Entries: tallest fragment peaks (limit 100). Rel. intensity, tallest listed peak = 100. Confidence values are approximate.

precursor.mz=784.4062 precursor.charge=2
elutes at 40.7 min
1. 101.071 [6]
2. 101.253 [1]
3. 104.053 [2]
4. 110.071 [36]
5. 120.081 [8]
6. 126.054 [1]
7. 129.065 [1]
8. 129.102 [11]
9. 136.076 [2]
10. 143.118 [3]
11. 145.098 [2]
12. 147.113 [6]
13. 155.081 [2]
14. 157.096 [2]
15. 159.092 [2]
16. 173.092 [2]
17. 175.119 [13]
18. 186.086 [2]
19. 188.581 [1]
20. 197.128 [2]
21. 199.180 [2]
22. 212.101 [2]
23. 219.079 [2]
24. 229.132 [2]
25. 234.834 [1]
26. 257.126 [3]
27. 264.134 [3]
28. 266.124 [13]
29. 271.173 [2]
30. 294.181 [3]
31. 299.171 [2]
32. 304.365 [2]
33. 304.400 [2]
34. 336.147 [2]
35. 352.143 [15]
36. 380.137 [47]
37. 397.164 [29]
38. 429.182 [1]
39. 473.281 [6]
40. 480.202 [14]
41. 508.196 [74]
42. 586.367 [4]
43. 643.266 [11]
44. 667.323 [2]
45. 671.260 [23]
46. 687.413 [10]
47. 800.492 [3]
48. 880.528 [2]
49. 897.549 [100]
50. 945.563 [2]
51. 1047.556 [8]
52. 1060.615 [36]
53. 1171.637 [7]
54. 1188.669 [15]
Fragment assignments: 175.119 [y(1) +R] | 473.281 [y(4) +GQI] | 586.367 [y(5) +L] | 687.413 [y(6) +T] | 800.492 [y(7) +I] | 897.549 [y(8) +P] | 1060.615 [y(9) +Y] | 1188.669 [y(10) +Q] | 380.137 [b(3) +[Gln->pyro-Glu]-QMH] | 508.196 [b(4) +Q] | 671.260 [b(5) +Y] | 271.173 [y(2)-17] | 880.528 [y(8)-17] | 1171.637 [y(10)-17] | 352.143 [a(3)] | 480.202 [a(4)] | 643.266 [a(5)] | 186.086 [int. GQ] | 266.124 [int. HQ] | 299.171 [int. LGQ] | 397.164 [int. MHQ] | 101.071 [imm. Q] | 104.053 [imm. M] | 110.071 [imm. H] | 136.076 [imm. Y]
Interpretation: [Gln->pyro-Glu]-QMHQYPITLGQIR 99%
Molecular formula: C70H110N20O19S
Precursor mass error: +0.1 ppm
Bond coverage: 8 of 12
Source protein: Uncharacterized protein (PCOR1329_LOCUS71116, A0ABN9WW18)
Protein positions: 273-285

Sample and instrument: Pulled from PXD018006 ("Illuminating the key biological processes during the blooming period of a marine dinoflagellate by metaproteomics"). Taxonomy: Prorocentrum donghaiense. Recorded for this sample: material: cells (field phytoplankton); setting: coastal sea, dinoflagellate bloom area; extract: tryptic peptides, high-pH reversed-phase fraction. Protein cleavage by trypsin. Spectra from Q Exactive HF, fragmentation method HCD.